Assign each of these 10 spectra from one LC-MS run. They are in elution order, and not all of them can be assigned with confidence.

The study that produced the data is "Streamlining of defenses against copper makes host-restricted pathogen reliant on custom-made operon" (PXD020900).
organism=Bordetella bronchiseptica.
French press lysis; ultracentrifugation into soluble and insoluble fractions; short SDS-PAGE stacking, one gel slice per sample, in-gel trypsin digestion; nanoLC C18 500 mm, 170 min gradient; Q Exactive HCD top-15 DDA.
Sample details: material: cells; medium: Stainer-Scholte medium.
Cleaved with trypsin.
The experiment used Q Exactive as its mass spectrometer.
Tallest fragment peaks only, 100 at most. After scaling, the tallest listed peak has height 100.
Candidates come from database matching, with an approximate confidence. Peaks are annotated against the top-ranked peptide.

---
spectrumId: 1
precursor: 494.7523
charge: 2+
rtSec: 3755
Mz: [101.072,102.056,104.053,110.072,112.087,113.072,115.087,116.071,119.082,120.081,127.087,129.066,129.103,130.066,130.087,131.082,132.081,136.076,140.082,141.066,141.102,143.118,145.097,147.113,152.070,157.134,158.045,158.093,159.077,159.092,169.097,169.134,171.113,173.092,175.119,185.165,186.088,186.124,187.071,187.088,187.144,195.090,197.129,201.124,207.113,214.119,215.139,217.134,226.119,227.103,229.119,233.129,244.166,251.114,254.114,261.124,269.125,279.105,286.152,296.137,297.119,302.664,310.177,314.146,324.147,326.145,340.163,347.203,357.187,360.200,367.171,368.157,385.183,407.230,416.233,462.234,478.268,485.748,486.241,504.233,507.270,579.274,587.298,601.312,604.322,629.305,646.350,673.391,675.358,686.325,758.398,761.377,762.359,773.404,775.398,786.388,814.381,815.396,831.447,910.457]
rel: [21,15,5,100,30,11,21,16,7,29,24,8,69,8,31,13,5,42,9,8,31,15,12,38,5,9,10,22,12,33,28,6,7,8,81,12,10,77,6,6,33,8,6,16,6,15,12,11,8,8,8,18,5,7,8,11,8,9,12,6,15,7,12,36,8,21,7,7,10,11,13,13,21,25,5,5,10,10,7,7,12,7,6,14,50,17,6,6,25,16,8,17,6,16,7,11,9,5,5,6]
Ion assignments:
  175.119 y1
  360.200 y3
  507.270 y4
  604.322 y5
  302.664 y5^2
  675.358 y6
  416.233 y7^2
  158.045 b1
  314.146 b2
  385.183 b3
  629.305 b5
  686.325 b6
  814.381 b7
  158.093 y1-NH3
  587.298 y5-NH3
  296.137 b2-H2O
  297.119 b2-NH3
  367.171 b3-H2O
  368.157 b3-NH3
  286.152 a2
  357.187 a3
  601.312 a5
  786.388 a7
  485.748 parent-H2O^2
  486.241 parent-NH3^2
  101.072 immonium Q
  102.056 immonium E
  112.087 immonium R-NH3
  120.081 immonium F
Proposed peptide: (+27.99)-ERAPFGQR
Estimated confidence: 0.90
Share of listed intensity explained: 33%
Observed mass: 987.490 Da
Order not fixed by the main ion series: none

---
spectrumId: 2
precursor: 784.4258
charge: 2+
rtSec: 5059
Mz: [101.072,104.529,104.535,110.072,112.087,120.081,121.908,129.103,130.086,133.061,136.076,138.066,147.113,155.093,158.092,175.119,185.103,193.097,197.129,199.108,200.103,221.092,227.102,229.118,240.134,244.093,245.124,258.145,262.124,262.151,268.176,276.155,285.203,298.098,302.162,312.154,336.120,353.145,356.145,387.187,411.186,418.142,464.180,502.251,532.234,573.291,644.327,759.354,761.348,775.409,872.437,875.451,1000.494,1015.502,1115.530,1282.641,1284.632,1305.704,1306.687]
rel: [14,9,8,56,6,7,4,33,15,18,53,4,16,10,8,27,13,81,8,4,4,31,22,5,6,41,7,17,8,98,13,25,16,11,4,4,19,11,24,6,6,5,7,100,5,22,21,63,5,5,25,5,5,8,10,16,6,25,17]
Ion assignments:
  175.119 y1
  262.151 y2
  875.451 y8
  1282.641 y11
  285.203 b2
  1305.704 b11
  158.092 y1-NH3
  245.124 y2-NH3
  532.234 y5-NH3
  268.176 b2-NH3
  775.409 parent-NH3^2
  387.187 internal VATD
  112.087 immonium R-NH3
  120.081 immonium F
  136.076 immonium Y
Proposed peptide: KRPFYNLVATDSR as its M+1 isotope
Estimated confidence: 0.80
Observed mass: 1566.837 Da (M+1 peak)

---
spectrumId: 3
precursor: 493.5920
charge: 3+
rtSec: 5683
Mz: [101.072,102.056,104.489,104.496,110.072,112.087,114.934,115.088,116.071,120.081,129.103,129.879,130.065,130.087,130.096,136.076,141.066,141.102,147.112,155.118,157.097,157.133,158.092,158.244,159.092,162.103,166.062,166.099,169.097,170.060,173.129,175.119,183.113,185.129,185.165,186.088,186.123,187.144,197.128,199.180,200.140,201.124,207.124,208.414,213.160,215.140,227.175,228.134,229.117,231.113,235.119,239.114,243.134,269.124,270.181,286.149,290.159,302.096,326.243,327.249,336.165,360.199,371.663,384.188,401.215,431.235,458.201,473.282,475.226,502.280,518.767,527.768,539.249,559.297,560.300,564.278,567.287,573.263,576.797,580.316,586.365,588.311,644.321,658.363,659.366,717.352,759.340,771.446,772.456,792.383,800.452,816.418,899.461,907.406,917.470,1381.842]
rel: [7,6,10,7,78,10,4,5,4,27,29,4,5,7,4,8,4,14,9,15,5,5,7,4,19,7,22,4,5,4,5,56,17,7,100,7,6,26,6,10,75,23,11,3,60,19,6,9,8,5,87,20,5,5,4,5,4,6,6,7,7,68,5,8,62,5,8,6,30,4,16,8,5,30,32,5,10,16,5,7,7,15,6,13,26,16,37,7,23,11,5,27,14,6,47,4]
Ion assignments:
  175.119 y1
  360.199 y3
  475.226 y4
  588.311 y5
  717.352 y6
  816.418 y7
  917.470 y8
  527.768 y9^2
  213.160 b2
  158.092 y1-NH3
  286.149 y2-NH3
  458.201 y4-NH3
  899.461 y8-H2O
  518.767 y9-H2O^2
  567.287 y10-H2O^2
  644.321 b12-NH3^2
  185.165 a2
  336.165 internal PHT
  564.278 internal PHTVE
  101.072 immonium Q
  102.056 immonium E
  110.072 immonium H
  112.087 immonium R-NH3
Proposed peptide: IVDPHTVEIN(+0.98)GQR
Estimated confidence: 0.99
Share of listed intensity explained: 39%
Observed mass: 1477.754 Da
Order not fixed by the main ion series: I1-V2, D3-P4, G11-Q12

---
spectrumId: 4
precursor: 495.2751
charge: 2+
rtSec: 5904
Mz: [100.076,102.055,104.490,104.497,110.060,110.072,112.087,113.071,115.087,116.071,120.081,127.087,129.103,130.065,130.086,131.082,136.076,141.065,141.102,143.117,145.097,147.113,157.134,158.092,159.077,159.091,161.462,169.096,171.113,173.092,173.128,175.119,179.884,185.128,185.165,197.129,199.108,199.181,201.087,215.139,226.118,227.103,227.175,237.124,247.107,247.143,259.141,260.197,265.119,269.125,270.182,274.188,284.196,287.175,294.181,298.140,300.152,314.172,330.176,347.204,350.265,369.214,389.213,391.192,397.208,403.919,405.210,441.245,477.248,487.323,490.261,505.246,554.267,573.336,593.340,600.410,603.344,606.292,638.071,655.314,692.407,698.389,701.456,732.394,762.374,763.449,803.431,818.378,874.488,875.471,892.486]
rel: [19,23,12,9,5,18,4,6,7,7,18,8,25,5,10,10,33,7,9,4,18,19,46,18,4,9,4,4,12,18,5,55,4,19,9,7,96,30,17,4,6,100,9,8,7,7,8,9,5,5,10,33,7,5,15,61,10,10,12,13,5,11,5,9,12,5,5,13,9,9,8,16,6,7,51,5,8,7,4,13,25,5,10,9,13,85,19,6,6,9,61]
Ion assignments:
  175.119 y1
  347.204 y3
  593.340 y5
  692.407 y6
  763.449 y7
  892.486 y8
  227.103 b2
  298.140 b3
  397.208 b4
  158.092 y1-NH3
  259.141 y2-NH3
  330.176 y3-NH3
  477.248 y4-NH3
  199.108 a2
  369.214 a4
  143.117 internal AV-CO
  145.097 internal AT-CO
  171.113 internal AV
  173.092 internal AT
  201.087 internal EA
  247.143 internal VF
  270.182 internal AVV
  102.055 immonium E
  112.087 immonium R-NH3
  120.081 immonium F
Proposed peptide: PEAVVFATR
Estimated confidence: 0.99
Share of listed intensity explained: 52%
Observed mass: 988.536 Da
Order not fixed by the main ion series: V5-F6, A7-T8

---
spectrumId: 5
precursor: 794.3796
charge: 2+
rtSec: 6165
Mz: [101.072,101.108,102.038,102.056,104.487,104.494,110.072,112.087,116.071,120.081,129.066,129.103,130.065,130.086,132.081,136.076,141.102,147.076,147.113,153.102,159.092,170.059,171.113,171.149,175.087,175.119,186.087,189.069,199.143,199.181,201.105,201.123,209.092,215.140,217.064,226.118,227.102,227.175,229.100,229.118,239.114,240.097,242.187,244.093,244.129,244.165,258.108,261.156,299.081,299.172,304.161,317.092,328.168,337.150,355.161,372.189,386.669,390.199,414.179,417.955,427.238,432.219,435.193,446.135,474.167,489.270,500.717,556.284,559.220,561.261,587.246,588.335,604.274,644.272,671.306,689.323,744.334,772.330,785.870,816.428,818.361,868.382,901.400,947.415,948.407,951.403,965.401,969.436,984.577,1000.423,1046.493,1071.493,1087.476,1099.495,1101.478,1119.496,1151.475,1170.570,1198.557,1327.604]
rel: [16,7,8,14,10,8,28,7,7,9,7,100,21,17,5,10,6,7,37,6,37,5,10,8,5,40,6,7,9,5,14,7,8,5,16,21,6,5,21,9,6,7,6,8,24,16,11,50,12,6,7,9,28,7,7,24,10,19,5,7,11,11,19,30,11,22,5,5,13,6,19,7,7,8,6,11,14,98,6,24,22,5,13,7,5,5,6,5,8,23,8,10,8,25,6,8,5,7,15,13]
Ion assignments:
  147.113 y1
  261.156 y2
  390.199 y3
  489.270 y4
  588.335 y5
  816.428 y7
  217.064 b2
  474.167 b4
  587.246 b5
  644.272 b6
  772.330 b7
  1000.423 b9
  1099.495 b10
  1198.557 b11
  1327.604 b12
  129.103 y1-H2O
  130.086 y1-NH3
  244.129 y2-NH3
  372.189 y3-H2O
  189.069 a2
  744.334 a7
  1071.493 a10
  1170.570 a11
  785.870 parent-NH3^2
  299.172 internal LGQ
  328.168 internal PMV
  414.179 internal GQPM
  427.238 internal PMVV
  556.284 internal PMVVE
  101.072 immonium Q
  101.108 immonium K
  102.056 immonium E
Proposed peptide: M(+15.99)S(-18.01)QELGQPMVVENK
Estimated confidence: 0.45
Could also be: M(+15.99)SQE(-18.01)LGQPMVVENK, 0.45
Same sequence; the site is what is uncertain.
Observed mass: 1586.745 Da

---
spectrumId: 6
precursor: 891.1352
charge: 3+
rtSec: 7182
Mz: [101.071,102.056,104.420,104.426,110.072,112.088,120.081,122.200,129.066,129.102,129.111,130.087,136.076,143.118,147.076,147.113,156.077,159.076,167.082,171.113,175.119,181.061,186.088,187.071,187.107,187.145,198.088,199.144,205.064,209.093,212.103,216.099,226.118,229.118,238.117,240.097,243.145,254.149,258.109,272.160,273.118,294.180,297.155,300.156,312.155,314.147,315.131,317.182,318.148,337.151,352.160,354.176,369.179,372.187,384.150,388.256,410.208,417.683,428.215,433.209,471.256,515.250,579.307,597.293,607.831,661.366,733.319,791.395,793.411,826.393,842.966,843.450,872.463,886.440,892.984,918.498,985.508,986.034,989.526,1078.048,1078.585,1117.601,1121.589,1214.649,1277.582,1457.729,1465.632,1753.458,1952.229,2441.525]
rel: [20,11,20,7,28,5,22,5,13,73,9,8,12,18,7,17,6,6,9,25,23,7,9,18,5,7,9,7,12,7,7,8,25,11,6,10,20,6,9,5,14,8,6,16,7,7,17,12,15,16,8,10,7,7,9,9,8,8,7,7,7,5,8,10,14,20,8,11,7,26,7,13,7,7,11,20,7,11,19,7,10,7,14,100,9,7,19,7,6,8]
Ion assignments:
  175.119 y1
  661.366 y7
  918.498 y10
  989.526 y11
  1117.601 y13
  1214.649 y14
  607.831 y14^2
  793.411 y17^2
  842.966 y18^2
  1121.589 y24^2
  171.113 b2
  300.156 b3
  428.215 b4
  515.250 b5
  886.440 b9
  985.508 b10
  410.208 b4-H2O
  143.118 a2
  272.160 a3
  198.088 internal AGS-H2O
  216.099 internal AGS
  226.118 internal PGA
  273.118 internal QSG
  297.155 internal PGAA
  315.131 internal GEQ
  354.176 internal PGAAG
  372.187 internal ENK
  471.256 internal VENK
  101.071 immonium Q
  102.056 immonium E
  112.088 immonium R-NH3
Proposed peptide: LGEQSGQSVVVENKPGAAGSIGASTVAR as its M+2 isotope
Estimated confidence: 0.65
Could also be: LGEQSGQSVVVEN(+0.98)KPGAAGSIGASTVAR as its M+1 isotope, 0.20
The extra dalton could be deamidation or an isotope peak.
Observed mass: 2670.384 Da (M+2 peak)

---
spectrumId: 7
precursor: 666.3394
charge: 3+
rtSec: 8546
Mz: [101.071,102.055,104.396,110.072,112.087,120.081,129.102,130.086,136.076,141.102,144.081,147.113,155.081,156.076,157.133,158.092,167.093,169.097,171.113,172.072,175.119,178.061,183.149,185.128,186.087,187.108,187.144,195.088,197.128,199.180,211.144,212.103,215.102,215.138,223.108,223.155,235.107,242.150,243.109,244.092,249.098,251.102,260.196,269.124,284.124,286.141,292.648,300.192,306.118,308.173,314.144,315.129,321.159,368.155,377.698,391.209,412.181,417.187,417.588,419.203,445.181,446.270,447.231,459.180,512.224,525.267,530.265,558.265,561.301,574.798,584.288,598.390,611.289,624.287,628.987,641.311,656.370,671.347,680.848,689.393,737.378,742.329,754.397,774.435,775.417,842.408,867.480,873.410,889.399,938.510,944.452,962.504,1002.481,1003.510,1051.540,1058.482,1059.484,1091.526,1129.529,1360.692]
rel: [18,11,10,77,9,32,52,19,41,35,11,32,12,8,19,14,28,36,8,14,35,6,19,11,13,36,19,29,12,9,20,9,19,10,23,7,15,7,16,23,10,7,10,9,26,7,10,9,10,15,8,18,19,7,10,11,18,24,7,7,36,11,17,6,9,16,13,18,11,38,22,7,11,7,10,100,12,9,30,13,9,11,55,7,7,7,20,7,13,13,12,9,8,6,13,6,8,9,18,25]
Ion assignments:
  175.119 y1
  447.231 y4
  584.288 y5
  292.648 y5^2
  641.311 y6
  321.159 y6^2
  754.397 y7
  377.698 y7^2
  867.480 y8
  938.510 y9
  251.102 b2
  445.181 b4
  558.265 b5
  671.347 b6
  873.410 b8
  944.452 b9
  1058.482 b10
  1129.529 b11
  158.092 y1-NH3
  624.287 y6-NH3
  737.378 y7-NH3
  223.108 a2
  417.187 a4
  308.173 internal GHI
  110.072 immonium H
  112.087 immonium R-NH3
  136.076 immonium Y
  1059.484 b10+i
Proposed peptide: SYGHILDSANALIGHNTGR as its M+1 isotope
Estimated confidence: 0.99
Share of listed intensity explained: 37%
Observed mass: 1995.996 Da (M+1 peak)
Order not fixed by the main ion series: S1-Y2, G3-H4, D7-S8, N16-G18

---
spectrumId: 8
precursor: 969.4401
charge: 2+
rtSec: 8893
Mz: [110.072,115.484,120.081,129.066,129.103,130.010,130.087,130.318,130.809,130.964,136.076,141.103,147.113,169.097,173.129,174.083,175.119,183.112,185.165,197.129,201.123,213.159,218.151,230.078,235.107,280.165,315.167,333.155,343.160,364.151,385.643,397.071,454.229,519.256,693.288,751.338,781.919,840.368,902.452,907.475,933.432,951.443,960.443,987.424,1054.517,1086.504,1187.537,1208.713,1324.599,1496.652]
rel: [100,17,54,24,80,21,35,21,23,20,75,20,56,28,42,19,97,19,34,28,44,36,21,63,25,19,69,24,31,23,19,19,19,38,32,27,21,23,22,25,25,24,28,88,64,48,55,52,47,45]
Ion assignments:
  175.119 y1
  519.256 y5
  693.288 y6
  840.368 y7
  987.424 y8
  1086.504 y9
  1187.537 y10
  1324.599 y11
  1496.652 y13
  230.078 b3
  343.160 b4
  751.338 b8
  951.443 b10
  933.432 b10-H2O
  315.167 a4
  960.443 parent-H2O^2
  173.129 internal TV-CO
  183.112 internal TV-H2O
  185.165 internal IV-CO
  201.123 internal TV
  213.159 internal IV
  110.072 immonium H
  120.081 immonium F
Proposed peptide: GGDIVGDHTVFFC(+71.04)GTGER
Estimated confidence: 0.90
Share of listed intensity explained: 56%
Observed mass: 1936.866 Da
Order not fixed by the main ion series: G1-D3, G6-D7, G14-E17

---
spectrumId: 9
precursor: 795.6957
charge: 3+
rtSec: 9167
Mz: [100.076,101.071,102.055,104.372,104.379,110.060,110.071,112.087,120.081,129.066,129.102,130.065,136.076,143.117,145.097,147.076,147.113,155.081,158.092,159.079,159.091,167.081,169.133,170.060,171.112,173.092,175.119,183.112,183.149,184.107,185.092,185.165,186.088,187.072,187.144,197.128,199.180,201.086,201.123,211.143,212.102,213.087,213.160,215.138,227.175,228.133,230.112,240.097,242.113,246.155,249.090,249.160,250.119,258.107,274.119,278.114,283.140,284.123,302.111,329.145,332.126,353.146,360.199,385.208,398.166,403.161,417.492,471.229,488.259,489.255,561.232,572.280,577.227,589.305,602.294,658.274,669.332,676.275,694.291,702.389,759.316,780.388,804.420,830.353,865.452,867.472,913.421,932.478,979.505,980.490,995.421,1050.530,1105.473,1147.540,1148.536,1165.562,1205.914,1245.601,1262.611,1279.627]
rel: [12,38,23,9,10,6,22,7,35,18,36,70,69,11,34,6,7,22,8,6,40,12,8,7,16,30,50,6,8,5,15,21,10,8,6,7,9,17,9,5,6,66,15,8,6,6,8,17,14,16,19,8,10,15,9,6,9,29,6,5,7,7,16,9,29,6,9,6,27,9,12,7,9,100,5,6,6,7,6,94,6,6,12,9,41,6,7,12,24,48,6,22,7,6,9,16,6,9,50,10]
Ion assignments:
  175.119 y1
  246.155 y2
  360.199 y3
  488.259 y4
  589.305 y5
  702.389 y6
  865.452 y7
  979.505 y8
  1050.530 y9
  1165.562 y10
  1262.611 y11
  173.092 b2
  694.291 b6
  995.421 b9
  158.092 y1-NH3
  471.229 y4-NH3
  572.280 y5-NH3
  1147.540 y10-H2O
  1148.536 y10-NH3
  155.081 b2-H2O
  242.113 b3-H2O
  676.275 b6-H2O
  1105.473 b10-H2O
  145.097 a2
  185.092 internal PD-CO
  186.088 internal AN
  187.072 internal DA
  187.144 internal LT-CO
  197.128 internal LT-H2O
  201.086 internal AE
  212.102 internal TQ-H2O
  213.087 internal PD
  215.138 internal LT
  230.112 internal TQ
  240.097 internal EQ-H2O
  249.090 internal TM(+15.99)
  250.119 internal NY-CO
  258.107 internal EQ
  274.119 internal SW
  278.114 internal NY
  284.123 internal PDA
  329.145 internal AEQ
  398.166 internal PDAN
  561.232 internal PDANY
  101.071 immonium Q
  102.055 immonium E
  112.087 immonium R-NH3
  136.076 immonium Y
  159.091 immonium W
Proposed peptide: ATSWTM(+15.99)TAEQPDANYLTQNAR
Estimated confidence: 0.98
Share of listed intensity explained: 64%
Observed mass: 2384.065 Da
Order not fixed by the main ion series: A1-T2, S3-M6, T7-E9

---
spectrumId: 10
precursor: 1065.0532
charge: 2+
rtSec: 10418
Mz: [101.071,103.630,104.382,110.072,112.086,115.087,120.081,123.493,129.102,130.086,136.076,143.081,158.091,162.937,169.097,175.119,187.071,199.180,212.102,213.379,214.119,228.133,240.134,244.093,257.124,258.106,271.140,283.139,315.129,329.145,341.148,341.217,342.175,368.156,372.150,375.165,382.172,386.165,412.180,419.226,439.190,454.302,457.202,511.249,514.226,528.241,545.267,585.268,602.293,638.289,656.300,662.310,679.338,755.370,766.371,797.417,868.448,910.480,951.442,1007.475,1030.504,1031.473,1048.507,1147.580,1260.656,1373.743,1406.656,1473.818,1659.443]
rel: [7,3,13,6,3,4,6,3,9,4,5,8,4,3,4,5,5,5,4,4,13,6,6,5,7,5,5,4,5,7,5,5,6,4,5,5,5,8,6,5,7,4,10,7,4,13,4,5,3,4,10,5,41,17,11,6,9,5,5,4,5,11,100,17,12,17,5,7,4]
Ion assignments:
  419.226 y4
  679.338 y6
  766.371 y7
  951.442 y9
  1048.507 y10
  1147.580 y11
  1260.656 y12
  1373.743 y13
  143.081 b2
  214.119 b3
  457.202 b6
  528.241 b7
  656.300 b8
  755.370 b9
  868.448 b10
  129.102 y1-H2O
  130.086 y1-NH3
  662.310 y6-NH3
  1030.504 y10-H2O
  1031.473 y10-NH3
  382.172 b5-H2O
  439.190 b6-H2O
  638.289 b8-H2O
  115.087 a2
  187.071 internal AD
  212.102 internal PN
  228.133 internal QV
  244.093 internal ADG
  257.124 internal GAQ
  258.106 internal AAD
  283.139 internal PNA
  315.129 internal AADG
  329.145 internal AAAD
  341.217 internal QVL
  372.150 internal DGAQ
  375.165 internal PYN
  454.302 internal QVLL
  101.071 immonium Q
  136.076 immonium Y
Proposed peptide: AAAADGAQVLLVPNASPYNTGK as its M+1 isotope
Estimated confidence: 0.99
Share of listed intensity explained: 73%
Observed mass: 2128.092 Da (M+1 peak)
Order not fixed by the main ion series: A4-G6, N14-A15, P17-Y18, N19-K22